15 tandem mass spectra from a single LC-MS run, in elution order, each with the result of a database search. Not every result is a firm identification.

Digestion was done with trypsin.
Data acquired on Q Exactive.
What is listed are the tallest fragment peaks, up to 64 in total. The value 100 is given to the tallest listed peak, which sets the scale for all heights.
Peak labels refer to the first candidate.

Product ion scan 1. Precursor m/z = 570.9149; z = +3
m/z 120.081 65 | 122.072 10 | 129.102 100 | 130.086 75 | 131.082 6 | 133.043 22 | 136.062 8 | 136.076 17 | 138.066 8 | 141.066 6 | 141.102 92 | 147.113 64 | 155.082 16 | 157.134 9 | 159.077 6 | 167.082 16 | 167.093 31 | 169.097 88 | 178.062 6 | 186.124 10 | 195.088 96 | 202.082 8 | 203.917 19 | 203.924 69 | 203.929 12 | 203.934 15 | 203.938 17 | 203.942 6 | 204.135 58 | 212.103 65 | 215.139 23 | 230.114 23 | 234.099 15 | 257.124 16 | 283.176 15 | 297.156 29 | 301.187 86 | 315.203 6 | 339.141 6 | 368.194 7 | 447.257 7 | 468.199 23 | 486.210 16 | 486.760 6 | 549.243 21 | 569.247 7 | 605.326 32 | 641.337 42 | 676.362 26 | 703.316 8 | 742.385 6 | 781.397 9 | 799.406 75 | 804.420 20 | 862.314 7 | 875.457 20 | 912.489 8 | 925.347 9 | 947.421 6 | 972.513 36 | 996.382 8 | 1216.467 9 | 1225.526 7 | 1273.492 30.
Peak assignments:
ion	m/z
y(1)	147.113
y(2)	204.135
y(3)	301.187
y(10)	1225.526
b(2)	195.088
b(4)	339.141
b(5)	486.210
b(8)	862.314
y(1)-H2O	129.102
y(1)-NH3	130.086
y(2)-H2O	186.124
y(3)-H2O	283.176
y(8)-NH3	947.421
b(3)-H2O	234.099
b(5)-H2O	468.199
b(6)-H2O	569.247
a(2)	167.093
internal-GGS	202.082
internal-DRYN	549.243
immonium F	120.081
immonium C(cam)	133.043
immonium Y	136.076
Rank 1: HGGSFTC(+57.02)DDRYNPGK, 99%
Apparently also in the isolation window: ASAIGTPNTGPR [z=2] - b(2) 159.077, b(3) 230.114, y(6) 641.337, y(7) 742.385, y(8) 799.406, y(9) 912.489

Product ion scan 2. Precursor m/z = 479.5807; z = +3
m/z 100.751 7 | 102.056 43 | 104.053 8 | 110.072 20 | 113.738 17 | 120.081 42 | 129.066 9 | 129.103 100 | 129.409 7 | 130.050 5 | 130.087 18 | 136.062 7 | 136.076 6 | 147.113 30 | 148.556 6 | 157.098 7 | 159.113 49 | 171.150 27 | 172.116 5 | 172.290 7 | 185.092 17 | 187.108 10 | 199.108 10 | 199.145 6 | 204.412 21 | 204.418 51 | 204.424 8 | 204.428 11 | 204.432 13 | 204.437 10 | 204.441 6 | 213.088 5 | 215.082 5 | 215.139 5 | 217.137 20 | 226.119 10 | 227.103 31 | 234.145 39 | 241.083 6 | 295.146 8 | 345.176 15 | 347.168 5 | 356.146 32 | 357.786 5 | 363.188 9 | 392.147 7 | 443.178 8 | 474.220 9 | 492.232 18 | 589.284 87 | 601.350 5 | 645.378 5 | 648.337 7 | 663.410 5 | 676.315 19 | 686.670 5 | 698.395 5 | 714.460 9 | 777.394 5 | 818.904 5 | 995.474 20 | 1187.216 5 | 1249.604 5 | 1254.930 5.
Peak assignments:
ion	m/z
y(1)	147.113
y(2)	234.145
y(3)	363.188
y(4)	492.232
y(5)	589.284
y(5)++	295.146
y(6)	676.315
b(2)++	129.103
b(5)	648.337
y(1)-NH3	130.087
y(3)-H2O	345.176
y(4)-H2O	474.220
internal-PEE	356.146
internal-FDE	392.147
internal-SPEE	443.178
immonium E	102.056
immonium F	120.081
Rank 1: KKFDELSPEESK, 99%

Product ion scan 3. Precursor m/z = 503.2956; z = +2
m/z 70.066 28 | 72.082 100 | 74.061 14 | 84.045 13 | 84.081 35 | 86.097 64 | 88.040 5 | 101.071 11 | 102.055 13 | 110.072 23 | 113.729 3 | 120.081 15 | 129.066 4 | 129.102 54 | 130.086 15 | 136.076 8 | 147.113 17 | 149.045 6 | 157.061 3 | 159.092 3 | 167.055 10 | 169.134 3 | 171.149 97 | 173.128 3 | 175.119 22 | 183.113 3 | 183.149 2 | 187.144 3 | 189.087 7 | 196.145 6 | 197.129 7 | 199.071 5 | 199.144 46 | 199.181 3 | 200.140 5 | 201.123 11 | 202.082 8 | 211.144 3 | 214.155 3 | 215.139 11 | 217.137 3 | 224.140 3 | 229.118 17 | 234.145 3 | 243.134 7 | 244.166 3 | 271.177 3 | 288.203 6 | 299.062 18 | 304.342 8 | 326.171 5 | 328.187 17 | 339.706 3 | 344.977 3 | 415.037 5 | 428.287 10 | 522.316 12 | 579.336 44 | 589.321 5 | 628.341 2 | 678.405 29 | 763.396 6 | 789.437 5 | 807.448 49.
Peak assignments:
ion	m/z
y(1)	175.119
y(2)	288.203
y(4)	522.316
y(5)	579.336
y(6)	678.405
y(6)++	339.706
y(7)	807.448
b(2)	199.144
b(3)	328.187
y(2)-NH3	271.177
y(7)-H2O	789.437
a(2)	171.149
internal-VE-CO	201.123
internal-VE	229.118
immonium P	70.066
immonium V	72.082
immonium E-H2O	84.045
immonium L/I	86.097
immonium E	102.055
immonium H	110.072
Rank 1: VVEVGPHLR, 99%

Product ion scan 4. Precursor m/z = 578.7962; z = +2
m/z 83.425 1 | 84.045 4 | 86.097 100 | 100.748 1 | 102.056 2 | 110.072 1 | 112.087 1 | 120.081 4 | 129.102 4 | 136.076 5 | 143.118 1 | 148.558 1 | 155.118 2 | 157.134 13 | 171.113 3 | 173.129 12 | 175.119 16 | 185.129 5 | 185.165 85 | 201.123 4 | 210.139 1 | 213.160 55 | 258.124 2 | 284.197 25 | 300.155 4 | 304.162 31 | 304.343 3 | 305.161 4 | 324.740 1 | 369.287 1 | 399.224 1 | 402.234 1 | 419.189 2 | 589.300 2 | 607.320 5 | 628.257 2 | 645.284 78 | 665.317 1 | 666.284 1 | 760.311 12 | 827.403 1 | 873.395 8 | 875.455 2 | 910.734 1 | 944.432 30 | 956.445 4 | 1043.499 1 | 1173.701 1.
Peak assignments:
ion	m/z
y(1)	175.119
y(2)	304.162
y(3)	419.189
y(5)	645.284
y(6)	760.311
y(7)	873.395
y(8)	944.432
y(9)	1043.499
b(2)	213.160
b(3)	284.197
y(5)-NH3	628.257
a(2)	185.165
internal-VA-CO	143.118
internal-AI-CO	157.134
internal-VA	171.113
internal-AI	185.129
internal-AID	300.155
internal-VAID	399.224
immonium E-H2O	84.045
immonium L/I	86.097
immonium E	102.056
immonium R-NH3	112.087
Rank 1: IVAIDPEDER, 99%

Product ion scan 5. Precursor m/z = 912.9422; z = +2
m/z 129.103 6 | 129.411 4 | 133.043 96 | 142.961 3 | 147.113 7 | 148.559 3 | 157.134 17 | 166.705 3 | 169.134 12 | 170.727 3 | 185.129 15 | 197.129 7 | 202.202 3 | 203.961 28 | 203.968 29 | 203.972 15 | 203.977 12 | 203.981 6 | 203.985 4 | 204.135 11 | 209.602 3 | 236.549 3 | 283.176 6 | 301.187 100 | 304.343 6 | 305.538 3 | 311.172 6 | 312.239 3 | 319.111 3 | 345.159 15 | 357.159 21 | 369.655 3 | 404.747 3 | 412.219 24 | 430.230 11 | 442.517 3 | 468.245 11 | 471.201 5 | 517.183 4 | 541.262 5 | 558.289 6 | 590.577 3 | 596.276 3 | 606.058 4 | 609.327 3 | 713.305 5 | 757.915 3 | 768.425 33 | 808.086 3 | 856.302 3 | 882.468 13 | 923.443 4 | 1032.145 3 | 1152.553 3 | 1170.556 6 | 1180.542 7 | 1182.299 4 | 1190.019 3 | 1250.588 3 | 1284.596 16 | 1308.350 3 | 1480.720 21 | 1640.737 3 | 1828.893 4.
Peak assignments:
ion	m/z
y(1)	147.113
y(2)	204.135
y(3)	301.187
y(4)	430.230
y(5)	558.289
y(7)	768.425
y(8)	882.468
y(10)	1170.556
y(11)	1284.596
y(13)	1480.720
b(2)	185.129
b(3)	345.159
y(1)-H2O	129.103
y(3)-H2O	283.176
y(4)-H2O	412.219
y(5)-NH3	541.262
y(10)-H2O	1152.553
a(2)	157.134
internal-PV-CO	169.134
internal-PV	197.129
internal-PVN	311.172
internal-C(+57.02)PV	357.159
internal-PIQE	468.245
internal-C(+57.02)PVN	471.201
internal-NC(+57.02)QN	517.183
internal-PVNC(+57.02)QN	713.305
immonium C(cam)	133.043
Rank 1: AIC(+57.02)PVNC(+57.02)QNPIQEPGK, 99%

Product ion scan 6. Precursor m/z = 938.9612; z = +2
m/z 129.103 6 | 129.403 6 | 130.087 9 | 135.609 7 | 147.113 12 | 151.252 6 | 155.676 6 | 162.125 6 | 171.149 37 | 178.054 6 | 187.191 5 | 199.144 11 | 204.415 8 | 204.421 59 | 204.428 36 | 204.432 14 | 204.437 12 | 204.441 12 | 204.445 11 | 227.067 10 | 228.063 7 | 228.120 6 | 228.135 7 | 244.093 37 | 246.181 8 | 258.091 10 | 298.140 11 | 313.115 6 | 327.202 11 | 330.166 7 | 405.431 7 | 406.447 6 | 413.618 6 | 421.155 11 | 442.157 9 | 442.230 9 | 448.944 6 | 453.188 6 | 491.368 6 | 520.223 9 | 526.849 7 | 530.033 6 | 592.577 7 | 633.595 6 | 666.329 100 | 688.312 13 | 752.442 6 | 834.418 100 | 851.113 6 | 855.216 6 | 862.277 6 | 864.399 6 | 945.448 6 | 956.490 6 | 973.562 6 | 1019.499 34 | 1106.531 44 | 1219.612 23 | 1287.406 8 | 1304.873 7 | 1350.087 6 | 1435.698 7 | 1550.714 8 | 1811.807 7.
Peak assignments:
ion	m/z
y(1)	147.113
y(2)	246.181
y(5)	666.329
y(7)	834.418
y(9)	1019.499
y(10)	1106.531
y(11)	1219.612
y(13)	1435.698
y(14)	1550.714
b(2)	199.144
b(3)	327.202
b(4)	442.230
y(1)-H2O	129.103
y(1)-NH3	130.087
y(8)-NH3	945.448
a(2)	171.149
internal-VQ	228.135
internal-QD	244.093
internal-PC(+57.02)	258.091
internal-SEL	330.166
internal-PC(+57.02)Y	421.155
internal-PC(+57.02)YV	520.223
internal-PAPC(+57.02)YV	688.312
Rank 1: VVQDSELSGQPAPC(+57.02)YVK, 99%

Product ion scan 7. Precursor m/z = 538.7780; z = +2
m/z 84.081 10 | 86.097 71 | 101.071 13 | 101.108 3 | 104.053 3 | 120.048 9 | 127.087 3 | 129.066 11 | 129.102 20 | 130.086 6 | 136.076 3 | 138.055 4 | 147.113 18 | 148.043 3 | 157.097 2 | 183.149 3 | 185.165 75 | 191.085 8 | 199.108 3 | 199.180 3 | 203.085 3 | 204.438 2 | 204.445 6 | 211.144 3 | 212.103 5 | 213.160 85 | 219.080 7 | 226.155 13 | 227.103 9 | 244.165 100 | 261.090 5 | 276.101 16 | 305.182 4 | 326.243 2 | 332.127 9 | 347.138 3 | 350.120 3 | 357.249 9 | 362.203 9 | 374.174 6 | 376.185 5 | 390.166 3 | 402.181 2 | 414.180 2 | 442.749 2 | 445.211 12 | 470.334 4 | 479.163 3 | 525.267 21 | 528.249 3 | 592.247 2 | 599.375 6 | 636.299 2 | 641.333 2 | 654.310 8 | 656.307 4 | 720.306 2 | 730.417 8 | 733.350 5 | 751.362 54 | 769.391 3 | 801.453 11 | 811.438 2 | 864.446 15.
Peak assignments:
ion	m/z
y(1)	147.113
y(2)	244.165
y(3)	357.249
y(4)	470.334
y(5)	599.375
y(6)	730.417
y(7)	801.453
b(2)	129.066
b(3)	276.101
b(4)	347.138
b(7)	720.306
y(1)-H2O	129.102
y(1)-NH3	130.086
y(2)-H2O	226.155
b(3)-CH4SO	212.103
b(5)-CH4SO	414.180
b(7)-CH4SO	656.307
b(8)-CH4SO	769.391
a(2)	101.071
internal-AME	332.127
internal-M(+15.99)AM	350.120
internal-MEI	374.174
internal-AMEI	445.211
internal-M(+15.99)AME	479.163
immonium K-NH3	84.081
immonium L/I	86.097
immonium K	101.108
immonium M	104.053
Rank 1: GAM(+15.99)AMEIIPK, 99%

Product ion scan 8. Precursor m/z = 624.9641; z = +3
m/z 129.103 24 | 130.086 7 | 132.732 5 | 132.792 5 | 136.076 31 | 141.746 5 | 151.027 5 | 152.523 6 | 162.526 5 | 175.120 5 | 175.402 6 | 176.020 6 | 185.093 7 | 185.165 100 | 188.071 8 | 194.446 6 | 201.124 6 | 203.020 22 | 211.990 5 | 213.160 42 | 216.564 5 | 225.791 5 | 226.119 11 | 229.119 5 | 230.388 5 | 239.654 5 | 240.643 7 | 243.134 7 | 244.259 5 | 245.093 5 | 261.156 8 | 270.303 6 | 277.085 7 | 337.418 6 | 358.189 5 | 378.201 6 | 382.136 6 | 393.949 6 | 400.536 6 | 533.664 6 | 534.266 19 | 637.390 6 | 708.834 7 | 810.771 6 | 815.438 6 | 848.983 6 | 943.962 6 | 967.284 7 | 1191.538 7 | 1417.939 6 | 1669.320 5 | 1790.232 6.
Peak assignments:
ion	m/z
y(2)	261.156
y(4)	534.266
y(9)	1191.538
y(11)++	708.834
b(2)	213.160
y(1)-H2O	129.103
y(1)-NH3	130.086
a(2)	185.165
internal-IS	201.124
internal-PQ	226.119
internal-VE	229.119
internal-DEH	382.136
immonium Y	136.076
Rank 1: LVEDPQYDEHISWNK, 90%

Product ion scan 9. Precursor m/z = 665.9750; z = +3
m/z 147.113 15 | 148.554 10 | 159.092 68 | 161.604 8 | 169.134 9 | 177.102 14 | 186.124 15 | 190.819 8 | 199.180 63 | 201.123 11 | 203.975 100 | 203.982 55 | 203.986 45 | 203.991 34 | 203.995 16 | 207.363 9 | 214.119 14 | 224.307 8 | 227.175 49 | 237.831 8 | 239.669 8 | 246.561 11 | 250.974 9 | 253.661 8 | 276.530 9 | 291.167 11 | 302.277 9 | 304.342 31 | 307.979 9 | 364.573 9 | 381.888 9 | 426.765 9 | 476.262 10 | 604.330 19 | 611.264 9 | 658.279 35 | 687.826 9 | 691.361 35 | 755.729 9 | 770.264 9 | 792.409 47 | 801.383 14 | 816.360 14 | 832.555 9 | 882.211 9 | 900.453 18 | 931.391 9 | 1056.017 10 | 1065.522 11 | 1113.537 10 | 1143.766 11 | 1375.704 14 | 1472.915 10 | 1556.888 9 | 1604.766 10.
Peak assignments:
ion	m/z
y(1)	147.113
y(5)	604.330
y(6)	691.361
y(7)	792.409
y(9)	1065.522
b(5)	658.279
b(7)	931.391
immonium W	159.092
Rank 1: EREENWSC(+57.02)LTSTENLK, 90%

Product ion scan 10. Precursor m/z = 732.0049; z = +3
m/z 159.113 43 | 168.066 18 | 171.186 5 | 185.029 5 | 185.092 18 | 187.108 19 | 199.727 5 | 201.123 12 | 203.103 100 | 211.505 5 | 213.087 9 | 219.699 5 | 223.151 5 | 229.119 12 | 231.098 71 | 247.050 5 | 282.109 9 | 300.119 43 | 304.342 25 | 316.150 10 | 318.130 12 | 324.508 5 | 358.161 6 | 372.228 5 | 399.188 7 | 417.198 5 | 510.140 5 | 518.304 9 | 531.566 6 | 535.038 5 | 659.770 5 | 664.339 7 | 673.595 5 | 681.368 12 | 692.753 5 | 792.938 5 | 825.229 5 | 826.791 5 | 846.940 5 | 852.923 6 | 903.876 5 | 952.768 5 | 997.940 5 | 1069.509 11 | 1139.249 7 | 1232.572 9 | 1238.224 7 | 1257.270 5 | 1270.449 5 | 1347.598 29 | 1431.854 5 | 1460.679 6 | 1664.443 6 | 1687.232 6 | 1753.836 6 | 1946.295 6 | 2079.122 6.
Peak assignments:
ion	m/z
y(4)	518.304
y(5)	681.368
y(8)	1069.509
y(9)	1232.572
y(10)	1347.598
y(11)	1460.679
b(2)	231.098
b(3)	318.130
b(4)	417.198
y(5)-NH3	664.339
b(2)-H2O	213.087
b(3)-H2O	300.119
b(4)-H2O	399.188
a(2)	203.103
internal-SV-CO	159.113
internal-SV	187.108
internal-SI	201.123
internal-VE	229.119
internal-ESV	316.150
Rank 1: TESVETSIDYC(+57.02)DIYSQRK, 99%

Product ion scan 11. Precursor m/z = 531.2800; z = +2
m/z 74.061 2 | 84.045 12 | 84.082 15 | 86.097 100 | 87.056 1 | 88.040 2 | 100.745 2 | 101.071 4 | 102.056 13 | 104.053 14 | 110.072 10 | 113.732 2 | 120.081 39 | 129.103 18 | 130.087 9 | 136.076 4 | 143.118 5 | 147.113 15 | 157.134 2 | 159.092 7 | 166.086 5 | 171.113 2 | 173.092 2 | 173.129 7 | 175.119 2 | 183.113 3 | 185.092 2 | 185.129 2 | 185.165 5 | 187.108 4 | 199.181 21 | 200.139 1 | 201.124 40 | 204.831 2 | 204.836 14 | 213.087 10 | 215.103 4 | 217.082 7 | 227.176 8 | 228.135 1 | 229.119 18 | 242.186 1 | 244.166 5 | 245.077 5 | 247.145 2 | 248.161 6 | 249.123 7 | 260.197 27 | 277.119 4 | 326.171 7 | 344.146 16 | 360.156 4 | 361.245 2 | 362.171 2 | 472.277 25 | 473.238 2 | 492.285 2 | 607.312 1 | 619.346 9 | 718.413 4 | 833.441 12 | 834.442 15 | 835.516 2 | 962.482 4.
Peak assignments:
ion	m/z
y(1)	147.113
y(2)	260.197
y(4)	472.277
y(5)	619.346
y(6)	718.413
y(7)	833.441
y(8)	962.482
b(2)	229.119
b(3)	344.146
y(1)-H2O	129.103
y(1)-NH3	130.087
y(2)-H2O	242.186
a(2)	201.124
internal-PD-CO	185.092
internal-DV-CO	187.108
internal-PD	213.087
internal-DV	215.103
internal-ED-CO	217.082
internal-ED	245.077
internal-VF	247.145
internal-PDI	326.171
internal-FPD	360.156
internal-DVF	362.171
internal-FPDI	473.238
immonium E-H2O	84.045
immonium K-NH3	84.082
immonium L/I	86.097
immonium D	88.040
immonium E	102.056
immonium F	120.081
Rank 1: VEDVFPDIK, 99%

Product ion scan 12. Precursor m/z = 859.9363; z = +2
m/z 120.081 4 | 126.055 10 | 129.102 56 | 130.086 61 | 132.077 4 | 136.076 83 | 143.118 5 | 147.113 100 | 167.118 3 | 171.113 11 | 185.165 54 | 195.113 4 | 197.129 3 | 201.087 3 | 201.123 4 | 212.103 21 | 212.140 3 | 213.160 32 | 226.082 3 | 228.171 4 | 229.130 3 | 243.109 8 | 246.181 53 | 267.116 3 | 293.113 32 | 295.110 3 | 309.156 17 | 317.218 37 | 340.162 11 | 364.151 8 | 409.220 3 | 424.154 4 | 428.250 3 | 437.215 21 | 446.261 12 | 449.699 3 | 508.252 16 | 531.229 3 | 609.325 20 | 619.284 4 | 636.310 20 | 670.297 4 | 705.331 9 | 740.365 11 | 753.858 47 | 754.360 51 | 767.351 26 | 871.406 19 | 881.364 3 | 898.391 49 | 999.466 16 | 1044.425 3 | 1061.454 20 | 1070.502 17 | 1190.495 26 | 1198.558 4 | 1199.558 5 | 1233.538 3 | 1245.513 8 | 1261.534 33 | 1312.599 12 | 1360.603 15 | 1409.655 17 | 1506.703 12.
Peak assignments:
ion	m/z
y(1)	147.113
y(2)	246.181
y(3)	317.218
y(4)	446.261
y(5)	609.325
y(6)	740.365
y(7)	871.406
y(8)	999.466
y(9)	1070.502
y(10)	1198.558
y(11)	1312.599
y(12)	1409.655
y(12)++	705.331
y(13)	1506.703
y(13)++	753.858
b(2)	213.160
y(1)-H2O	129.102
y(1)-NH3	130.086
y(2)-H2O	228.171
y(4)-H2O	428.250
a(2)	185.165
internal-AV-CO	143.118
internal-PP-CO	167.118
internal-AV	171.113
internal-PP	195.113
internal-VP	197.129
internal-EA	201.087
internal-PN	212.103
internal-NQ	243.109
internal-MY-CO	267.116
internal-YE	293.113
internal-MY	295.110
internal-PPN	309.156
internal-PNQ	340.162
internal-YEA	364.151
internal-MYE	424.154
internal-PPNQ	437.215
internal-PPNQA	508.252
internal-PPNQAQ	636.310
internal-PNQAQM	670.297
immonium Y	136.076
y(13)++ isotope	754.360
y(10) isotope	1199.558
Rank 1: IVPPNQAQMMYEAVK, 99%

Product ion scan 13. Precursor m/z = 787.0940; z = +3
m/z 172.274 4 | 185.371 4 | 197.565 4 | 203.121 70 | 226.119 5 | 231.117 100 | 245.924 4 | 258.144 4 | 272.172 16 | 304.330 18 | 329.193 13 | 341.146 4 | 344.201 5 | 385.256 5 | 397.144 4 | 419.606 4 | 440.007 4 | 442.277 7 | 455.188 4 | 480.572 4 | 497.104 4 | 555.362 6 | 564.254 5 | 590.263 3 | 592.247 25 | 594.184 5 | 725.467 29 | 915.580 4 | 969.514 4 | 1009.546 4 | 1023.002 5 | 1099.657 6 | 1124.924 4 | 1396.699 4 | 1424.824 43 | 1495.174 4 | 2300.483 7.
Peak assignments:
ion	m/z
y(2)	272.172
y(3)	329.193
y(4)	442.277
y(5)	555.362
y(7)	725.467
y(10)	1099.657
y(13)	1424.824
b(2)	231.117
b(3)	344.201
a(2)	203.121
internal-PQ	226.119
internal-PQD	341.146
internal-PQDN	455.188
internal-PQDNH	592.247
Rank 1: VMIPQDNHPEVNFIGLLIGPR, 90%

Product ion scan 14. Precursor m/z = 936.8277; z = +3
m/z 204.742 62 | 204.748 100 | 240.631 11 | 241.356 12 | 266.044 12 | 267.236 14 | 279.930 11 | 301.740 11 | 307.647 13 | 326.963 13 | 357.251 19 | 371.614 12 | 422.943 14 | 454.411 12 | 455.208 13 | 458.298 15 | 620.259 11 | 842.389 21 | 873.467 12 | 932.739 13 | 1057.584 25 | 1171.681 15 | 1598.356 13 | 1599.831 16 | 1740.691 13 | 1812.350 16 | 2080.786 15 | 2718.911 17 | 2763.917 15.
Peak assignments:
ion	m/z
y(3)	357.251
y(4)	458.298
y(8)	873.467
y(10)	1057.584
b(8)	842.389
Rank 1: TPAEQDTVLQEAQNILALSNVDTPLK, 60%

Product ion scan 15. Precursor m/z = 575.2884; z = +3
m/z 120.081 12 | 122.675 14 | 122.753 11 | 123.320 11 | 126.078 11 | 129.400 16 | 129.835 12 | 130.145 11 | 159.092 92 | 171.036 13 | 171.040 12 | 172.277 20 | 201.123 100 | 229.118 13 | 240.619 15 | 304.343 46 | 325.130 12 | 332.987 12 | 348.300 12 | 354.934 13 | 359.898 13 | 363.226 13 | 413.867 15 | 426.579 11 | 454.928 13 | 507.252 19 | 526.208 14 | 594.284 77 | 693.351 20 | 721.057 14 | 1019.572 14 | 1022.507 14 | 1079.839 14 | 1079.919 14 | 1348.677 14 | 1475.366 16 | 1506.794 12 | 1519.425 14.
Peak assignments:
ion	m/z
y(5)	507.252
y(6)	594.284
y(7)	693.351
y(10)	1022.507
b(2)	229.118
a(2)	201.123
immonium W	159.092
Rank 1: DLWSSILSEVSSSASR, 90%